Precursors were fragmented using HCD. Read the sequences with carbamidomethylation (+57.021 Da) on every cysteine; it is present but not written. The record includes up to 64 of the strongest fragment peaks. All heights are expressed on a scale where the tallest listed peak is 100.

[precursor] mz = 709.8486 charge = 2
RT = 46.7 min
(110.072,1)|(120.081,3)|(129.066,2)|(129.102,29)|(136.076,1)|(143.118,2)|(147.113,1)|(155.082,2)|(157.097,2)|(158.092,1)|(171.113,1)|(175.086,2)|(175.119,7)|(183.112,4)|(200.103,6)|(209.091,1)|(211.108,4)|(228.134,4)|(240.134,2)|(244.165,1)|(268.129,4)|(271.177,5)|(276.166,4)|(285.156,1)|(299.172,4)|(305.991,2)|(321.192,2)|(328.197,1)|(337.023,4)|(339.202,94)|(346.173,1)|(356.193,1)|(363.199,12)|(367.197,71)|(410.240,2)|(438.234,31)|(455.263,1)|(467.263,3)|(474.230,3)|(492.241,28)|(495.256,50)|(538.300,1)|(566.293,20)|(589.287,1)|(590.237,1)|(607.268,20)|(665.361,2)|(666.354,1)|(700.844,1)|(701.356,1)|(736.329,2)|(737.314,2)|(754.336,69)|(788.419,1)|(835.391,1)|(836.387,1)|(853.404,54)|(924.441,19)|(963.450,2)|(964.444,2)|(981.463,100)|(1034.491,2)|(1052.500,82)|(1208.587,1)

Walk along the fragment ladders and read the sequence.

Since the precursor at m/z 709.8486 has charge 2+, its neutral mass is 1417.683 Da.

y ladder, read from the C-terminal end, beginning with water plus a proton (19.018):
y1 175.119: +156.101 = R
y2 276.166: +101.047 = T
y3 363.199: +87.033 = S
y4 492.241: +129.042 = E
y5 607.268: +115.027 = D
y6 754.336: +147.068 = F
y7 853.404: +99.068 = V
y8 924.441: +71.037 = A
y9 981.463: +57.022 = G
y10 1052.500: +71.037 = A
y 1208.587: +156.087 = a gap that fits R, or G + V (order open)
Last y ion to whole peptide (MH+): 210.10 = an open gap

Reading the b ions from the N-terminus, with a proton (1.007) as the start:
b 211.108: +210.101 = an open gap
b 268.129: +57.021 = G
b 367.197: +99.068 = V
b 438.234: +71.037 = A
b 495.256: +57.022 = G
b 566.293: +71.037 = A
b 665.361: +99.068 = V

These steps get as far as [210.101 Da]GVAGAVFDESTR, leaving the gaps open.

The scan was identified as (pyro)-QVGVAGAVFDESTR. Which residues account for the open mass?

- (pyro)-QV: calculated 210.100, observed 210.101
The peptide's calculated mass is 1417.684 Da.

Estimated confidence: 0.99
Explained peaks: 120.081 = immonium F, 129.066 = internal AG, 129.102 = internal VG-CO, 143.118 = internal VA-CO, 157.097 = internal VG, 158.092 = y1-NH3, 171.113 = internal VA, 175.119 = y1, 183.112 = a2, 200.103 = internal AGA, 211.108 = b2, 228.134 = internal GVA, 240.134 = a3, 268.129 = b3, 276.166 = y2, 285.156 = internal GVAG, 299.172 = internal VAGA, 339.202 = a4, 346.173 = y3-NH3, 363.199 = y3, 367.197 = b4, 410.240 = a5, 438.234 = b5, 467.263 = a6, 474.230 = y4-H2O, 492.241 = y4, 495.256 = b6, 538.300 = a7, 566.293 = b7, 590.237 = y5-NH3, 607.268 = y5, 665.361 = b8, 700.844 = precursor-H2O++, 736.329 = y6-H2O, 737.314 = y6-NH3, 754.336 = y6, 835.391 = y7-H2O, 836.387 = y7-H2O M+1, 853.404 = y7, 924.441 = y8, 963.450 = y9-H2O, 964.444 = y9-NH3, 981.463 = y9, 1034.491 = y10-H2O, 1052.500 = y10, 1208.587 = y12